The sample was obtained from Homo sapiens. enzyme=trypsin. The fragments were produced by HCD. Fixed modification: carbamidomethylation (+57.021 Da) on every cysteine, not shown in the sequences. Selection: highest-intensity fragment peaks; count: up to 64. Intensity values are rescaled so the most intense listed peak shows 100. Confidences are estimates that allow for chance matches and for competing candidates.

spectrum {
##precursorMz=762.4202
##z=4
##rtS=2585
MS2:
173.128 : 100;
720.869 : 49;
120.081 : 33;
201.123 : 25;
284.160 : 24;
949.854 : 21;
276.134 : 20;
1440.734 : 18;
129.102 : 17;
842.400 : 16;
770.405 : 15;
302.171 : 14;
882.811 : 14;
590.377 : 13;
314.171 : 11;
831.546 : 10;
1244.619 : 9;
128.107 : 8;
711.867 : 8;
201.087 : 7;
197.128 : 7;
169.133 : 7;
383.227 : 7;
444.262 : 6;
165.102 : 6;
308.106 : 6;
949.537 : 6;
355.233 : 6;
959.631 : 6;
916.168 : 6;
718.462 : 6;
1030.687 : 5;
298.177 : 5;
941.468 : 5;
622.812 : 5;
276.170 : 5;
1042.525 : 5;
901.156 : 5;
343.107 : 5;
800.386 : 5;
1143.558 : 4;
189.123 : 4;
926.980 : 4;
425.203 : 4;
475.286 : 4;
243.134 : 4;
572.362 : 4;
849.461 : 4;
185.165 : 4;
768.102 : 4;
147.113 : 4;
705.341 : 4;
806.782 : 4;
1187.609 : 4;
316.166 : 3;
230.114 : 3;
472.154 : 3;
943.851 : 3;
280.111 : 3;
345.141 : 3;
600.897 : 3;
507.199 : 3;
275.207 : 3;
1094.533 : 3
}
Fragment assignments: 147.113 (y1 +K), 275.207 (y2 +K), 718.462 (y6), 831.546 (y7 +L), 959.631 (y8 +K), 600.897 (y11²⁺ +GLA), 768.102 (y21³⁺), 882.811 (y24³⁺ +TQD), 201.123 (b2 +SI), 302.171 (b3 +T), 129.102 (y1-H2O), 284.160 (b3-H2O), 383.227 (b4-H2O), 173.128 (a2), 230.114 (TQ internal), 276.170 (FK internal), 316.166 (PAF internal), 345.141 (TQD internal), 444.262 (KPAF internal), 120.081 (immonium F)
Best hit: SITVTQDEGIRPSTTMEGLAKLKPAFKK [good]
Mods: none
Formula: C134H228N36O42S
Error: -0.5 ppm
Explained intensity: 46%
Cleavages seen: 10 of 27
Source protein: 3-ketoacyl-CoA thiolase, peroxisomal (ACAA1, P09110)
Organism: Homo sapiens
Measured neutral mass: 3045.652 Da